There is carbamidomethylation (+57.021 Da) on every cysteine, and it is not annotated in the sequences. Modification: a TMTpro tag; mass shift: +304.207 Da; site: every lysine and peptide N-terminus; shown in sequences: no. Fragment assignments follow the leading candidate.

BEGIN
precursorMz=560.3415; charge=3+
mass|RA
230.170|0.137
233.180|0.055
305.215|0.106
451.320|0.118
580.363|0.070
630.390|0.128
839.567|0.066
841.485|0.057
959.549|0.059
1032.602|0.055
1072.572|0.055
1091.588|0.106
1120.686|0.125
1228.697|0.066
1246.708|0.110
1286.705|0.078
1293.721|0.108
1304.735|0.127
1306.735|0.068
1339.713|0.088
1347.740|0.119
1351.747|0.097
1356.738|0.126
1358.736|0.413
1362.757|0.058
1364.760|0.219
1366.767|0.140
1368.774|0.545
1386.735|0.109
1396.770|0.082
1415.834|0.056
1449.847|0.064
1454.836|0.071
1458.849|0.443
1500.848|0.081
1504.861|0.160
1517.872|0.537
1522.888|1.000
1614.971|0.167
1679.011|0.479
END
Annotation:
451.320  y(1)
580.363  y(2)
1032.602  y(6)
1228.697  b(8)
630.390  b(3)-NH3
841.485  b(5)-NH3
1679.011  precursor
305.215  cleaved tag
Sequences that fit:
#1 SVRPNLQEK, 90%
Mods: only the fixed ones
Formula: C61[13C]14H129N17[15N]4O21
Monoisotopic mass: 1678.0023 Da
Precursor mass error: +0.2 ppm
Explained intensity: 16%
Bond coverage: 3 of 8
Protein match: Sorbin and SH3 domain-containing protein 2 isoform X1 (SORBS2, A0A9F5MUI1)
Residues: 72-80
Protein's organism: Python bivittatus
Precursor neutral mass: 1678.003 Da

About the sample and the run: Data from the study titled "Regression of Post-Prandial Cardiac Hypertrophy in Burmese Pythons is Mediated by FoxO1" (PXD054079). Biological source: Python bivittatus. Sample details: material: heart ventricle tissue; mixed: pooled feeding timepoints (TMT multiplex). Enzyme used for proteolysis: trypsin. Analysis was carried out on Q Exactive HF-X. Fragments with a clear isotope pattern were recalculated as singly charged ions.